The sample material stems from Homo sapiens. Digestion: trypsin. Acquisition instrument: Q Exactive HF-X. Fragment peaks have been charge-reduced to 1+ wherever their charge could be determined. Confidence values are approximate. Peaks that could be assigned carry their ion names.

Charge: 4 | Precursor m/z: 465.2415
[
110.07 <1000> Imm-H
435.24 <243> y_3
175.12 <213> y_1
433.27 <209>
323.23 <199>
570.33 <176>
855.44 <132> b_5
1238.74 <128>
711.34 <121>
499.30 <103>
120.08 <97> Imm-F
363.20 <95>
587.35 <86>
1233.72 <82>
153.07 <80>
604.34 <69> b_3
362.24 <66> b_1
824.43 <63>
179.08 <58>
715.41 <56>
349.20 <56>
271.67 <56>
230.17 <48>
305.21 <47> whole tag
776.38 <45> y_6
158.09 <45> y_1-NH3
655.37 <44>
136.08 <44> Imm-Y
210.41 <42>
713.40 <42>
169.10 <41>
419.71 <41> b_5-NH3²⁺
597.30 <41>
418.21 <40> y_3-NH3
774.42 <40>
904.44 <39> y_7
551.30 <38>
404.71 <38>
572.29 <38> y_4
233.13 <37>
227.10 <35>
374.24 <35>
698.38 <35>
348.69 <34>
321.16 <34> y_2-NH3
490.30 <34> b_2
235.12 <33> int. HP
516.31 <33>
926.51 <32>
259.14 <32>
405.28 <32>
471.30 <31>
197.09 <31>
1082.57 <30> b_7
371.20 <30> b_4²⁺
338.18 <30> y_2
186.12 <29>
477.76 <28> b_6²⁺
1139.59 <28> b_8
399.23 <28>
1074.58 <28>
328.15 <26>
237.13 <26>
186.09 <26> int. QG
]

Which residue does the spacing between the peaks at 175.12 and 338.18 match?
They sit 163.06 apart, and that matches tyrosine (Y) (residue mass 163.06).

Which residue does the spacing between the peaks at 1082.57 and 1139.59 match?
The gap comes to 57.02. The residue that fits is glycine (G), residue mass 57.02.

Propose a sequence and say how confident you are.
[+304.2071]-GQNHNVQGFHPYR
Probability correct: 99%

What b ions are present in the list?
b1, b2, b3, b4, b5, b6, b7 and b8.